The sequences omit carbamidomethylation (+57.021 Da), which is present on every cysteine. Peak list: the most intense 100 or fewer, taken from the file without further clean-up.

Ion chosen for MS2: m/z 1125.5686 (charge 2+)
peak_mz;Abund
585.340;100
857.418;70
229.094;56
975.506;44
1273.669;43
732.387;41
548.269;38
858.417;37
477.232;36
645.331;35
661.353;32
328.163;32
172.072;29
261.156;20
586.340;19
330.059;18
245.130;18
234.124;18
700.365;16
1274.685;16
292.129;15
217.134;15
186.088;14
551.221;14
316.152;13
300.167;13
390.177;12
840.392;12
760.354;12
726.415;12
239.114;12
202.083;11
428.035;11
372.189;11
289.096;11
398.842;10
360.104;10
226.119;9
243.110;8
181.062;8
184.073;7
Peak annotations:
mz,ion
172.07,b2
184.07,internal NS-H2O
202.08,internal NS
229.09,b3
261.16,y2
292.13,internal SGF
300.17,a4
328.16,b4
372.19,y3-H2O
477.23,y4
548.27,y5
661.35,y6
732.39,y7
975.51,y10
1273.67,y13
What it could be:
1) NGGVNSGFMIAQVTAAALASENK | fairly confident, 90%
Modifications: none; Formula: C95H156N28O33S; Calculated monoisotopic mass: 2249.1110 Da; Precursor mass error: +5.2 ppm; Matched intensity: 45%; Bonds covered: 10 of 22; Protein: Histidine ammonia-lyase (hutH, A6T6L1); Residues: 376-398; Measured neutral mass: 2249.123 Da; Stretches of unproven order: N1-G2, N5-I10, A11-V13, T14-A16, S20-E21, N22-K23

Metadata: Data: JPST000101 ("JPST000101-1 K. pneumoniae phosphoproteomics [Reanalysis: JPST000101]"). The sample derives from Klebsiella pneumoniae. The sample: extract: phosphopeptide enrichment. Digestion protease: trypsin. Acquisition instrument: TripleTOF 5600.